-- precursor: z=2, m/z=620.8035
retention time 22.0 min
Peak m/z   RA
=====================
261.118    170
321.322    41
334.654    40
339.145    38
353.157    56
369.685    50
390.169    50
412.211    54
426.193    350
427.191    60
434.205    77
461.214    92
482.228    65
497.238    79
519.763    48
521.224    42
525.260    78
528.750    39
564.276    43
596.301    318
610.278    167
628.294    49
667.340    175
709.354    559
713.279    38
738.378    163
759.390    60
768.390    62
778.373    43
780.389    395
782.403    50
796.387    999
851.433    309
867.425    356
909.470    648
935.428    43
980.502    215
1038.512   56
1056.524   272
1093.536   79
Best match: [+42.0106]-AAPAEQVAAEIE (high)
Modified residues: acetylation on the N-terminus | Chemical formula: C53H85N13O21 | Mass error: -4.7 ppm | Bond coverage: 7 of 11 | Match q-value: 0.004 | Protein's organism: Caenorhabditis elegans | Stretches of unproven order: A1-A2, P3-E5, E10-I11
Annotation: y7 = 759.390; y10 +PAE = 1056.524; b5 = 482.228; b6 +Q = 610.278; b7 +V = 709.354; b8 +A = 780.389; b9 +A = 851.433; b11 +EI = 1093.536; y10-H2O = 1038.512; int. PAEQVA = 596.301

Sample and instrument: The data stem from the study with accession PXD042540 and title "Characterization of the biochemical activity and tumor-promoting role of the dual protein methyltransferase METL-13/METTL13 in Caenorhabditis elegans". The material is from Caenorhabditis elegans. The digesting enzyme was Glu-C.